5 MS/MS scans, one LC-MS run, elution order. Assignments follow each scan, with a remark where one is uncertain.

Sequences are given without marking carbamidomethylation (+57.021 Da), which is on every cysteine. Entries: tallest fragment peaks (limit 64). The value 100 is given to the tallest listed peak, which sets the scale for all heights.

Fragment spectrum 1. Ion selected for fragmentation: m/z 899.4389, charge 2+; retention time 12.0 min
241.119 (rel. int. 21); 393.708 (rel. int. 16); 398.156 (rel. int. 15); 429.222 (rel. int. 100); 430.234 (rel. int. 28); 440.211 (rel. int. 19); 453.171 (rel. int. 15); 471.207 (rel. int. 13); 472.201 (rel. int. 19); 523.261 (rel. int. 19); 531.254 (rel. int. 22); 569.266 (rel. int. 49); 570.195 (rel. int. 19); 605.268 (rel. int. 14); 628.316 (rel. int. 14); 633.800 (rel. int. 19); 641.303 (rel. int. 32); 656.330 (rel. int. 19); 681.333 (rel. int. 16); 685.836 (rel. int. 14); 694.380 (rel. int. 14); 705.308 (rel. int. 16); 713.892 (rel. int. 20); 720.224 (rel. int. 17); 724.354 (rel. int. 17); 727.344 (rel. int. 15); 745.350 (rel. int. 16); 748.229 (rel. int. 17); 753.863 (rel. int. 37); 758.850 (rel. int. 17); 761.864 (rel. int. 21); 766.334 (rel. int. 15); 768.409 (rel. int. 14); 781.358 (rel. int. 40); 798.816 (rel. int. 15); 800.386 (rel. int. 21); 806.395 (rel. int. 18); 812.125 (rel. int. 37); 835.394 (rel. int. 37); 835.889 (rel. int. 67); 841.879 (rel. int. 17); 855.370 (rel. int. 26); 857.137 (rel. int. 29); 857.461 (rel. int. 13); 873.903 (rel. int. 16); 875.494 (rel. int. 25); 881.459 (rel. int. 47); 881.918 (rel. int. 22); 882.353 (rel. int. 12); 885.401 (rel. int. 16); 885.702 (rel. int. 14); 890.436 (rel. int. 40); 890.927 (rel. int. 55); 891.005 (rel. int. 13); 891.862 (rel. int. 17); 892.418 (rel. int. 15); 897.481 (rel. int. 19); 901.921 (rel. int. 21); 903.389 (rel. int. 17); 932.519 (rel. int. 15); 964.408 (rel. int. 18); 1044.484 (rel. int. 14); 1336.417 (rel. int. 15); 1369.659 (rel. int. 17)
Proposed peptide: KYHPDLNPNDKEAEK
Estimated confidence: fairly confident
Mass error: -3.4 ppm
Peak assignments:
241.119 (rel. int. 21) [?]; 393.708 (rel. int. 16) [?]; 398.156 (rel. int. 15) [?]; 429.222 (rel. int. 100) [b3]; 430.234 (rel. int. 28) [?]; 440.211 (rel. int. 19) [internal PDLN]; 453.171 (rel. int. 15) [?]; 471.207 (rel. int. 13) [?]; 472.201 (rel. int. 19) [?]; 523.261 (rel. int. 19) [?]; 531.254 (rel. int. 22) [?]; 569.266 (rel. int. 49) [?]; 570.195 (rel. int. 19) [?]; 605.268 (rel. int. 14) [?]; 628.316 (rel. int. 14) [?]; 633.800 (rel. int. 19) [?]; 641.303 (rel. int. 32) [b5]; 656.330 (rel. int. 19) [?]; 681.333 (rel. int. 16) [?]; 685.836 (rel. int. 14) [?]; 694.380 (rel. int. 14) [?]; 705.308 (rel. int. 16) [?]; 713.892 (rel. int. 20) [?]; 720.224 (rel. int. 17) [?]; 724.354 (rel. int. 17) [?]; 727.344 (rel. int. 15) [?]; 745.350 (rel. int. 16) [y13-NH3++]; 748.229 (rel. int. 17) [?]; 753.863 (rel. int. 37) [y13++]; 758.850 (rel. int. 17) [?]; 761.864 (rel. int. 21) [b13++]; 766.334 (rel. int. 15) [?]; 768.409 (rel. int. 14) [?]; 781.358 (rel. int. 40) [?]; 798.816 (rel. int. 15) [?]; 800.386 (rel. int. 21) [?]; 806.395 (rel. int. 18) [?]; 812.125 (rel. int. 37) [?]; 835.394 (rel. int. 37) [y14++]; 835.889 (rel. int. 67) [y14++ isotope]; 841.879 (rel. int. 17) [?]; 855.370 (rel. int. 26) [?]; 857.137 (rel. int. 29) [?]; 857.461 (rel. int. 13) [?]; 873.903 (rel. int. 16) [?]; 875.494 (rel. int. 25) [?]; 881.459 (rel. int. 47) [?]; 881.918 (rel. int. 22) [?]; 882.353 (rel. int. 12) [?]; 885.401 (rel. int. 16) [?]; 885.702 (rel. int. 14) [?]; 890.436 (rel. int. 40) [parent-H2O++]; 890.927 (rel. int. 55) [parent-NH3++]; 891.005 (rel. int. 13) [?]; 891.862 (rel. int. 17) [?]; 892.418 (rel. int. 15) [?]; 897.481 (rel. int. 19) [?]; 901.921 (rel. int. 21) [?]; 903.389 (rel. int. 17) [?]; 932.519 (rel. int. 15) [?]; 964.408 (rel. int. 18) [?]; 1044.484 (rel. int. 14) [y9]; 1336.417 (rel. int. 15) [?]; 1369.659 (rel. int. 17) [y12]

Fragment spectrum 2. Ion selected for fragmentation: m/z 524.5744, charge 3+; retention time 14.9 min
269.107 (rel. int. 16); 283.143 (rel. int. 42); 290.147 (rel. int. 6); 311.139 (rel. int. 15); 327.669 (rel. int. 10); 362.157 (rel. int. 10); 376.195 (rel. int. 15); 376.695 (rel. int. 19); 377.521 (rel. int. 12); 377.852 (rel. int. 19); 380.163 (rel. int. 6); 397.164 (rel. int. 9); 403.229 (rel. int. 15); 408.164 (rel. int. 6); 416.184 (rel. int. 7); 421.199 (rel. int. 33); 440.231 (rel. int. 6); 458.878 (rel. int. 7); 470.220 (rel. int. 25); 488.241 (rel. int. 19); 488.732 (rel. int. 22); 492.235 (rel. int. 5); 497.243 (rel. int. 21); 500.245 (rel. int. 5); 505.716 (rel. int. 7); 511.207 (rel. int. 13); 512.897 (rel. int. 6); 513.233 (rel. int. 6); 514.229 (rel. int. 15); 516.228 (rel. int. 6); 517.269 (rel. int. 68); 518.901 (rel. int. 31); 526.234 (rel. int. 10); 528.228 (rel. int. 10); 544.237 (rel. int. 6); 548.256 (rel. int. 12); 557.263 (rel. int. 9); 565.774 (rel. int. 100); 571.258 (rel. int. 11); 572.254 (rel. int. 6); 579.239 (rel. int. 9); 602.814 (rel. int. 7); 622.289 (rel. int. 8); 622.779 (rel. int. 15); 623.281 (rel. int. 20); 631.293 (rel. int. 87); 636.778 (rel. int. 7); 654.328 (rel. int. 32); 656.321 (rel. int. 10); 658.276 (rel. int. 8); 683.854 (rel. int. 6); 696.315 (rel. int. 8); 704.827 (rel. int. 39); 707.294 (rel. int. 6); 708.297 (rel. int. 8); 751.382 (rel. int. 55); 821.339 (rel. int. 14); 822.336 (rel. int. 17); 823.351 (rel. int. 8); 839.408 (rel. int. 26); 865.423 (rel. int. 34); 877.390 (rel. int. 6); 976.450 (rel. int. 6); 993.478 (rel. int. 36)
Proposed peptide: YFMHQNPHNLDR
Estimated confidence: confident
Mass error: -5.4 ppm
Peak assignments:
269.107 (rel. int. 16) [internal MH]; 283.143 (rel. int. 42) [a2]; 290.147 (rel. int. 6) [y2]; 311.139 (rel. int. 15) [b2]; 327.669 (rel. int. 10) [y5++]; 362.157 (rel. int. 10) [?]; 376.195 (rel. int. 15) [y6++]; 376.695 (rel. int. 19) [?]; 377.521 (rel. int. 12) [y9+++]; 377.852 (rel. int. 19) [?]; 380.163 (rel. int. 6) [internal HQN]; 397.164 (rel. int. 9) [internal MHQ]; 403.229 (rel. int. 15) [y3]; 408.164 (rel. int. 6) [?]; 416.184 (rel. int. 7) [?]; 421.199 (rel. int. 33) [y10+++]; 440.231 (rel. int. 6) [?]; 458.878 (rel. int. 7) [?]; 470.220 (rel. int. 25) [y11+++]; 488.241 (rel. int. 19) [y8-H2O++]; 488.732 (rel. int. 22) [y8-NH3++]; 492.235 (rel. int. 5) [?]; 497.243 (rel. int. 21) [y8++]; 500.245 (rel. int. 5) [y4-NH3]; 505.716 (rel. int. 7) [?]; 511.207 (rel. int. 13) [internal MHQN]; 512.897 (rel. int. 6) [?]; 513.233 (rel. int. 6) [?]; 514.229 (rel. int. 15) [?]; 516.228 (rel. int. 6) [?]; 517.269 (rel. int. 68) [y4]; 518.901 (rel. int. 31) [parent-NH3+++]; 526.234 (rel. int. 10) [?]; 528.228 (rel. int. 10) [b8++]; 544.237 (rel. int. 6) [?]; 548.256 (rel. int. 12) [?]; 557.263 (rel. int. 9) [y9-NH3++]; 565.774 (rel. int. 100) [y9++]; 571.258 (rel. int. 11) [?]; 572.254 (rel. int. 6) [?]; 579.239 (rel. int. 9) [b4]; 602.814 (rel. int. 7) [?]; 622.289 (rel. int. 8) [y10-H2O++]; 622.779 (rel. int. 15) [y10-NH3++]; 623.281 (rel. int. 20) [y10-NH3++ isotope]; 631.293 (rel. int. 87) [y10++]; 636.778 (rel. int. 7) [?]; 654.328 (rel. int. 32) [y5]; 656.321 (rel. int. 10) [?]; 658.276 (rel. int. 8) [?]; 683.854 (rel. int. 6) [?]; 696.315 (rel. int. 8) [y11-NH3++]; 704.827 (rel. int. 39) [y11++]; 707.294 (rel. int. 6) [b5]; 708.297 (rel. int. 8) [?]; 751.382 (rel. int. 55) [y6]; 821.339 (rel. int. 14) [b6]; 822.336 (rel. int. 17) [?]; 823.351 (rel. int. 8) [?]; 839.408 (rel. int. 26) [?]; 865.423 (rel. int. 34) [y7]; 877.390 (rel. int. 6) [?]; 976.450 (rel. int. 6) [y8-NH3]; 993.478 (rel. int. 36) [y8]

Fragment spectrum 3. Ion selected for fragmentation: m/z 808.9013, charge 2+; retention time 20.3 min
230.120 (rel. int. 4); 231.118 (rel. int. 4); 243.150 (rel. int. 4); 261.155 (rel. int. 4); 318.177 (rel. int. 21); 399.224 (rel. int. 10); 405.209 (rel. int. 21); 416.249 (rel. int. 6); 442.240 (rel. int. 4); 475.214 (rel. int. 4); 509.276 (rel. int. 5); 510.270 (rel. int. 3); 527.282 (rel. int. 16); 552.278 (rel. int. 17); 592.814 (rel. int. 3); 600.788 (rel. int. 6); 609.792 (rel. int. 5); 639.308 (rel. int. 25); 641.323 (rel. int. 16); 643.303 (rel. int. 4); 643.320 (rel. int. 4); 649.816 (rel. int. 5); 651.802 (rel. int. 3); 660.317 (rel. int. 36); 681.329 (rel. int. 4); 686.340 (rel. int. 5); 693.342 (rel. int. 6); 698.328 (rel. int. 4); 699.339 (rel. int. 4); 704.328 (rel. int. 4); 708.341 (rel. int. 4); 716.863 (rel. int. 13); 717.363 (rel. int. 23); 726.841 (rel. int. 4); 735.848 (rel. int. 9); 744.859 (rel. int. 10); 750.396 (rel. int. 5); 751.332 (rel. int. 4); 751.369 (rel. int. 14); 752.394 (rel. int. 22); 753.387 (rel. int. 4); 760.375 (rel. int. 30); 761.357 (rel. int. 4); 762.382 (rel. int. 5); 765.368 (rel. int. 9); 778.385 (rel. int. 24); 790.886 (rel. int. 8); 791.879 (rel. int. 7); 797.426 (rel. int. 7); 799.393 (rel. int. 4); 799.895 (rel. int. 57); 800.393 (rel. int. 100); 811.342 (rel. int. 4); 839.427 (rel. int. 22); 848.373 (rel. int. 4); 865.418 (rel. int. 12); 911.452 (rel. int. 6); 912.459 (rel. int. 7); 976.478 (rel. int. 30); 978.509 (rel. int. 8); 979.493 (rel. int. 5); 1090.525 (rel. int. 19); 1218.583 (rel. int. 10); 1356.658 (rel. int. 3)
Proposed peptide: PSITQNHSLSFSGGGK
Estimated confidence: fairly confident
Mass error: -4.6 ppm
Peak assignments:
230.120 (rel. int. 4) [?]; 231.118 (rel. int. 4) [?]; 243.150 (rel. int. 4) [?]; 261.155 (rel. int. 4) [y3]; 318.177 (rel. int. 21) [y4]; 399.224 (rel. int. 10) [b4]; 405.209 (rel. int. 21) [y5]; 416.249 (rel. int. 6) [?]; 442.240 (rel. int. 4) [?]; 475.214 (rel. int. 4) [?]; 509.276 (rel. int. 5) [b5-H2O]; 510.270 (rel. int. 3) [?]; 527.282 (rel. int. 16) [b5]; 552.278 (rel. int. 17) [y6]; 592.814 (rel. int. 3) [?]; 600.788 (rel. int. 6) [y12-H2O++]; 609.792 (rel. int. 5) [y12++]; 639.308 (rel. int. 25) [y7]; 641.323 (rel. int. 16) [b6]; 643.303 (rel. int. 4) [?]; 643.320 (rel. int. 4) [?]; 649.816 (rel. int. 5) [?]; 651.802 (rel. int. 3) [y13-NH3++]; 660.317 (rel. int. 36) [y13++]; 681.329 (rel. int. 4) [?]; 686.340 (rel. int. 5) [?]; 693.342 (rel. int. 6) [?]; 698.328 (rel. int. 4) [b14-H2O++]; 699.339 (rel. int. 4) [?]; 704.328 (rel. int. 4) [?]; 708.341 (rel. int. 4) [y14-NH3++]; 716.863 (rel. int. 13) [y14++]; 717.363 (rel. int. 23) [?]; 726.841 (rel. int. 4) [b15-H2O++]; 735.848 (rel. int. 9) [b15++]; 744.859 (rel. int. 10) [?]; 750.396 (rel. int. 5) [?]; 751.332 (rel. int. 4) [?]; 751.369 (rel. int. 14) [y15-H2O++]; 752.394 (rel. int. 22) [y8]; 753.387 (rel. int. 4) [?]; 760.375 (rel. int. 30) [y15++]; 761.357 (rel. int. 4) [b7-NH3]; 762.382 (rel. int. 5) [?]; 765.368 (rel. int. 9) [?]; 778.385 (rel. int. 24) [b7]; 790.886 (rel. int. 8) [?]; 791.879 (rel. int. 7) [?]; 797.426 (rel. int. 7) [?]; 799.393 (rel. int. 4) [?]; 799.895 (rel. int. 57) [parent-H2O++]; 800.393 (rel. int. 100) [parent-NH3++]; 811.342 (rel. int. 4) [?]; 839.427 (rel. int. 22) [y9]; 848.373 (rel. int. 4) [?]; 865.418 (rel. int. 12) [b8]; 911.452 (rel. int. 6) [?]; 912.459 (rel. int. 7) [?]; 976.478 (rel. int. 30) [y10]; 978.509 (rel. int. 8) [b9]; 979.493 (rel. int. 5) [?]; 1090.525 (rel. int. 19) [y11]; 1218.583 (rel. int. 10) [y12]; 1356.658 (rel. int. 3) [b13]

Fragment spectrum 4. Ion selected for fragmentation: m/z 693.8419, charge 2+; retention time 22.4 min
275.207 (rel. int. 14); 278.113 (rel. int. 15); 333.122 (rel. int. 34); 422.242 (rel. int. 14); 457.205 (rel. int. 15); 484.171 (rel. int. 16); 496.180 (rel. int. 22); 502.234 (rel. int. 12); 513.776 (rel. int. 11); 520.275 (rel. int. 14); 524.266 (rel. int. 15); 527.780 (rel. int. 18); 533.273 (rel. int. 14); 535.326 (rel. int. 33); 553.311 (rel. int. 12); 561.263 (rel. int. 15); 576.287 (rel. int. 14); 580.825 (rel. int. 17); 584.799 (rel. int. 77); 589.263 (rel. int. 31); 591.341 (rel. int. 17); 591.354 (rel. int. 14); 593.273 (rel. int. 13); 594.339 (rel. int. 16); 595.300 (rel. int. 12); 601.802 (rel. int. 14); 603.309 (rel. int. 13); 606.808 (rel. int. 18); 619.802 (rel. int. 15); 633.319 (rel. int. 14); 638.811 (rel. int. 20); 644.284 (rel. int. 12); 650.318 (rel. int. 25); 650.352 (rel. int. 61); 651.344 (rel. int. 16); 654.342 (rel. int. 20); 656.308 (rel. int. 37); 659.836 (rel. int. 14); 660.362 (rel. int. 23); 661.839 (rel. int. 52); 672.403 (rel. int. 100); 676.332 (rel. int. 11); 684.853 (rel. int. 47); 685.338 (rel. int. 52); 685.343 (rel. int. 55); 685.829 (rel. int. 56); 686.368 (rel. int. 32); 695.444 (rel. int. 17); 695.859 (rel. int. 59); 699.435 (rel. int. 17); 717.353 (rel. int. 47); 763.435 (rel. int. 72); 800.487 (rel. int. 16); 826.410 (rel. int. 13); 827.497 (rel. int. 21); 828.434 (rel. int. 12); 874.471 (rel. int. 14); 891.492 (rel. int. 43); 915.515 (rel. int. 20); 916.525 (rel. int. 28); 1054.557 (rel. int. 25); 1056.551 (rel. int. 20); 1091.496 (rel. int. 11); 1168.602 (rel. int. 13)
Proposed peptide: SMNYQLDLM[Oxidation]KK
Estimated confidence: confident
Mass error: +0.7 ppm
Peak assignments:
275.207 (rel. int. 14) [y2]; 278.113 (rel. int. 15) [?]; 333.122 (rel. int. 34) [b3]; 422.242 (rel. int. 14) [y3]; 457.205 (rel. int. 15) [?]; 484.171 (rel. int. 16) [?]; 496.180 (rel. int. 22) [b4]; 502.234 (rel. int. 12) [?]; 513.776 (rel. int. 11) [?]; 520.275 (rel. int. 14) [?]; 524.266 (rel. int. 15) [?]; 527.780 (rel. int. 18) [y8++]; 533.273 (rel. int. 14) [?]; 535.326 (rel. int. 33) [y4]; 553.311 (rel. int. 12) [?]; 561.263 (rel. int. 15) [?]; 576.287 (rel. int. 14) [y9-NH3++]; 580.825 (rel. int. 17) [?]; 584.799 (rel. int. 77) [y9++]; 589.263 (rel. int. 31) [?]; 591.341 (rel. int. 17) [?]; 591.354 (rel. int. 14) [?]; 593.273 (rel. int. 13) [?]; 594.339 (rel. int. 16) [?]; 595.300 (rel. int. 12) [?]; 601.802 (rel. int. 14) [?]; 603.309 (rel. int. 13) [?]; 606.808 (rel. int. 18) [?]; 619.802 (rel. int. 15) [?]; 633.319 (rel. int. 14) [y5-NH3]; 638.811 (rel. int. 20) [?]; 644.284 (rel. int. 12) [?]; 650.318 (rel. int. 25) [y10++]; 650.352 (rel. int. 61) [y5]; 651.344 (rel. int. 16) [?]; 654.342 (rel. int. 20) [?]; 656.308 (rel. int. 37) [?]; 659.836 (rel. int. 14) [?]; 660.362 (rel. int. 23) [?]; 661.839 (rel. int. 52) [parent-CH4SO++]; 672.403 (rel. int. 100) [?]; 676.332 (rel. int. 11) [?]; 684.853 (rel. int. 47) [?]; 685.338 (rel. int. 52) [?]; 685.343 (rel. int. 55) [?]; 685.829 (rel. int. 56) [?]; 686.368 (rel. int. 32) [?]; 695.444 (rel. int. 17) [?]; 695.859 (rel. int. 59) [?]; 699.435 (rel. int. 17) [y6-CH4SO]; 717.353 (rel. int. 47) [?]; 763.435 (rel. int. 72) [y6]; 800.487 (rel. int. 16) [?]; 826.410 (rel. int. 13) [?]; 827.497 (rel. int. 21) [y7-CH4SO]; 828.434 (rel. int. 12) [?]; 874.471 (rel. int. 14) [y7-NH3]; 891.492 (rel. int. 43) [y7]; 915.515 (rel. int. 20) [?]; 916.525 (rel. int. 28) [?]; 1054.557 (rel. int. 25) [y8]; 1056.551 (rel. int. 20) [?]; 1091.496 (rel. int. 11) [?]; 1168.602 (rel. int. 13) [y9]

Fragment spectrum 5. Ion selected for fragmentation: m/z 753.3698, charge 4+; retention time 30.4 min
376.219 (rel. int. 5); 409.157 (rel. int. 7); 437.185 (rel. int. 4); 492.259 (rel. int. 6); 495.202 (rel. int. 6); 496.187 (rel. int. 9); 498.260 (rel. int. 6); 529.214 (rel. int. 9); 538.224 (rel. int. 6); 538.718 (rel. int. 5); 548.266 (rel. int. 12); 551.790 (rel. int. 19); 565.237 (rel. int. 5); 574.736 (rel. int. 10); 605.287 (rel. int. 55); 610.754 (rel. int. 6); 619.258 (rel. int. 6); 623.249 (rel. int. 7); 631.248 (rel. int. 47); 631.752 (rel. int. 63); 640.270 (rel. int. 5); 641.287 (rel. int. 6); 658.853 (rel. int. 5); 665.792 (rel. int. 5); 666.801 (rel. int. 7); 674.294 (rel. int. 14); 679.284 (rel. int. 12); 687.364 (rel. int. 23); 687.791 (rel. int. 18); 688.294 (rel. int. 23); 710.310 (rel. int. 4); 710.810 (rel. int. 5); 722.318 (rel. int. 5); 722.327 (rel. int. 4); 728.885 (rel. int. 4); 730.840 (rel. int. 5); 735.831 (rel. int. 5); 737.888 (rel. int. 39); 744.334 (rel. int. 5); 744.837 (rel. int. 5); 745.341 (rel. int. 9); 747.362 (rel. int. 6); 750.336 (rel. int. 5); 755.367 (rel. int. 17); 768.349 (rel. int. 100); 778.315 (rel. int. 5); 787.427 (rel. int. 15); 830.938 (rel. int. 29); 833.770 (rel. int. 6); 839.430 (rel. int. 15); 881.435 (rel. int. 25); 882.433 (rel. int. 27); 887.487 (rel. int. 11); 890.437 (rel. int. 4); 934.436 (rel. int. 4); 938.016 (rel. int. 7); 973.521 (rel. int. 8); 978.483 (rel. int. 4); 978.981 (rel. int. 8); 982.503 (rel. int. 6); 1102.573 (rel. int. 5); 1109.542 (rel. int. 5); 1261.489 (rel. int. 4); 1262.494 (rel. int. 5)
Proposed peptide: none found
Seems to contain ions of: LDHSEGSFDSADLIYGGDTQK (3+), giving y3 (376.219), y5 (548.266), y6 (605.287), y7 (768.349), y8 (881.435), y10 (1109.542), b12 (1261.489)

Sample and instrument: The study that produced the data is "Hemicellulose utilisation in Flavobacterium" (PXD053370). The material is from Flavobacterium sp. F52. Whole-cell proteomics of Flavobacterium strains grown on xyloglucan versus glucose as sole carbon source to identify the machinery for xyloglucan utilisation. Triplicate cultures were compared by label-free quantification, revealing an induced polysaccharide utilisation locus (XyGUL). Proteins were digested with trypsin. Source instrument: Orbitrap Fusion.